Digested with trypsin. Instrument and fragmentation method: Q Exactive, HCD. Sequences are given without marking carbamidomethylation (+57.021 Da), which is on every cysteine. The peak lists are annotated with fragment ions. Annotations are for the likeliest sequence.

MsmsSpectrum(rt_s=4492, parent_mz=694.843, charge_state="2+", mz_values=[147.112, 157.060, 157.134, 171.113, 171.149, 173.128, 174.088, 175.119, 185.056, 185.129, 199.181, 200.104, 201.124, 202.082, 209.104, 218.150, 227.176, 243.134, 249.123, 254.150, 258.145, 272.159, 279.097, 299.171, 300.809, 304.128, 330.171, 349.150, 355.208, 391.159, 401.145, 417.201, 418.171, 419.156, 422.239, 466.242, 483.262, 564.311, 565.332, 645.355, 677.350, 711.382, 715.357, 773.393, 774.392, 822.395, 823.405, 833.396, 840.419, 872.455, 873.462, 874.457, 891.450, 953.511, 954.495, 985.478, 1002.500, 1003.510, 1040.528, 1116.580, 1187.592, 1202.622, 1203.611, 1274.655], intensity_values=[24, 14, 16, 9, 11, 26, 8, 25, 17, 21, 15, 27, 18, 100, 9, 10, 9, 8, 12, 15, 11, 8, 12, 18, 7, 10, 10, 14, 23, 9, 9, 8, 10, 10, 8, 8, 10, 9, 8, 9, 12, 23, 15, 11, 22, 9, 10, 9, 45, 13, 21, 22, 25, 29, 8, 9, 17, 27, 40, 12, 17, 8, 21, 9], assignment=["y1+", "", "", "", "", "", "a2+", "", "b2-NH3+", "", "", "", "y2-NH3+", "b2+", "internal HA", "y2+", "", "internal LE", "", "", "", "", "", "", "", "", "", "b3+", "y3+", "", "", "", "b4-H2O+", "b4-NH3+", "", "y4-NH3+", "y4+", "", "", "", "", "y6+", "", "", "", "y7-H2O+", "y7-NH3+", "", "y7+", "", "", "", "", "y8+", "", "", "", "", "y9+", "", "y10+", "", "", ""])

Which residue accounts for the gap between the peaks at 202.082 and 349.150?
gap=147.068; residue=phenylalanine (F); residue mass=147.068

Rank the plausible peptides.
SNFSLEDIQHAK
Certainty: 0.99

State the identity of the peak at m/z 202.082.
m/z 202.082 is b2+: the first 2 residues (SN), charge 1+.

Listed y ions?
y1, y2, y3, y4, y6, y7, y8, y9 and y10.

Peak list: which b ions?
b2 and b3.